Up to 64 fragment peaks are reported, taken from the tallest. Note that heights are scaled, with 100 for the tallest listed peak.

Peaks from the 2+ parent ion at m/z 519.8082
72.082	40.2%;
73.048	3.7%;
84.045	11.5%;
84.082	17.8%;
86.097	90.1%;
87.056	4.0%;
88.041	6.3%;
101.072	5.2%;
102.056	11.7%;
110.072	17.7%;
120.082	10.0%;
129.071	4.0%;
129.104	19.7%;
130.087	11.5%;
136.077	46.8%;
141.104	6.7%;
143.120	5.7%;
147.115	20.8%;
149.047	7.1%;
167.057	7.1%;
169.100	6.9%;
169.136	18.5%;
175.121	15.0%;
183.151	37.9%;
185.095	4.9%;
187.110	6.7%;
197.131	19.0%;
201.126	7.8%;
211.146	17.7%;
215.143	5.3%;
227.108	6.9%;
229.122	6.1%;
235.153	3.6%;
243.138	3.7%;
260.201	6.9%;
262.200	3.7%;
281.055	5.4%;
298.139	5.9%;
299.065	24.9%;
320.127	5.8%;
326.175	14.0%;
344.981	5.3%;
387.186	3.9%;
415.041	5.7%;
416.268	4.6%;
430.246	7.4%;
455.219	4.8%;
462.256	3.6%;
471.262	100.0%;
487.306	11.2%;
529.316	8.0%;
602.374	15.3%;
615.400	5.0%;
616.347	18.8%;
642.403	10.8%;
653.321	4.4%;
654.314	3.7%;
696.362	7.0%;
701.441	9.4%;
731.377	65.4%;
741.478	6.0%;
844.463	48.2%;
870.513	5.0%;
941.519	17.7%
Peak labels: [(86.097, "imm(L/I)"), (72.082, "imm(V)"), (175.121, "y1"), (326.175, "internal PEV"), (102.056, "imm(E)"), (84.045, "imm(E-H2O)"), (642.403, "y6"), (529.316, "y5"), (430.246, "y4"), (169.100, "b2"), (141.104, "a2"), (741.478, "y7"), (298.139, "b3"), (870.513, "y8")]
First choice: APEVLVSAPR
Certainty: favoured
Neutral mass: 1037.602 Da

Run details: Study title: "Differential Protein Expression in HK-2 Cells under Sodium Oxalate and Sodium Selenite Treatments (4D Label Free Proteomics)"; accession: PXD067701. The sample originates from Homo sapiens. Experimental condition: strain: HK-2; material: cells; treatment: sodium oxalate. The enzyme used for digestion was trypsin. The spectra come from Q Exactive, and fragmentation was by HCD.